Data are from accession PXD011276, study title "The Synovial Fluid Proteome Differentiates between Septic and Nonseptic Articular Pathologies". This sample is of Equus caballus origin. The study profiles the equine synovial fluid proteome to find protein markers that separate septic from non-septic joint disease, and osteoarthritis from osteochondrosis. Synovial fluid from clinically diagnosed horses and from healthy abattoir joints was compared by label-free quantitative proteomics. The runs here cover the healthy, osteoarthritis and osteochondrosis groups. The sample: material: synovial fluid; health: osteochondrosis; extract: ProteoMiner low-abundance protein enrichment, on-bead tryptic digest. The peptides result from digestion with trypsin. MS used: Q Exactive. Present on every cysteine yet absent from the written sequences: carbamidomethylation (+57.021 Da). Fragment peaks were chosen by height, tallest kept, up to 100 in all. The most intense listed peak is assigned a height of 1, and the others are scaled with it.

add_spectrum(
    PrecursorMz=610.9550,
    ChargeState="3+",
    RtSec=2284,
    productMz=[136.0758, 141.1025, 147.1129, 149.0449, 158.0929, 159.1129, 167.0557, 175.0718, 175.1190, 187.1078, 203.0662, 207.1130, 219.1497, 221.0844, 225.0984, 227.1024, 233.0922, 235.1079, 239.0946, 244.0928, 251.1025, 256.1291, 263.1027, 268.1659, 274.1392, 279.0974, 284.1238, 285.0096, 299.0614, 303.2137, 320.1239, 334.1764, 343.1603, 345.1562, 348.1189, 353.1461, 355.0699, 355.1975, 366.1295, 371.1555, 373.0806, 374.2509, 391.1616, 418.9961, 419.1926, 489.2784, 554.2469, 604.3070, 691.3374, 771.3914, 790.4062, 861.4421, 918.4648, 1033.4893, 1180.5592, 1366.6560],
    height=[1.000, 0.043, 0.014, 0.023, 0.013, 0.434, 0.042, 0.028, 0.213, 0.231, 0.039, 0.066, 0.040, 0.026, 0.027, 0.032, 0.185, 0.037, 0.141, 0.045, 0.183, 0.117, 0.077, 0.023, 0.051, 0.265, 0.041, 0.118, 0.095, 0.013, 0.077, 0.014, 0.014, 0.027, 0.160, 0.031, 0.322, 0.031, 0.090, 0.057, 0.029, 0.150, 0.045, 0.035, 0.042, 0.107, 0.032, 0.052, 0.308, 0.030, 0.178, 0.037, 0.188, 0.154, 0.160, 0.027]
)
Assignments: 136.0758 -> imm. Y, 158.0929 -> y(1)-NH3, 159.1129 -> internal-SV-CO, 175.0718 -> internal-DS-CO, 175.1190 -> y(1), 187.1078 -> internal-SV, 203.0662 -> internal-DS, 235.1079 -> internal-FN(deam)-CO, 244.0928 -> internal-N(deam)GA, 251.1025 -> a(2), 256.1291 -> internal-SVS-H2O, 263.1027 -> internal-FN(deam), 274.1392 -> internal-SVS, 279.0974 -> b(2), 303.2137 -> y(2), 320.1239 -> internal-FN(deam)G, 334.1764 -> internal-SVF, 343.1603 -> internal-N(deam)GAV, 348.1189 -> b(3)-H2O, 366.1295 -> b(3), 374.2509 -> y(3), 391.1616 -> internal-FN(deam)GA, 419.1926 -> internal-VFN(deam)G, 489.2784 -> y(4), 604.3070 -> y(5), 691.3374 -> y(6), 790.4062 -> y(7), 861.4421 -> y(8), 918.4648 -> y(9), 1033.4893 -> y(10), 1180.5592 -> y(11), 1366.6560 -> y(13)
Ranking:
- YDSVSVFN(deam)GAVSDDAKR	99%
Theoretical neutral mass: 1829.8432 Da
Share of listed intensity explained: 75%
Cleavages seen: 14 of 16
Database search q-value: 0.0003
From protein: Procollagen C-endopeptidase enhancer (PCOLCE, F6WZ69)
Order not shown by the fragments: Y1-D2, S5-V6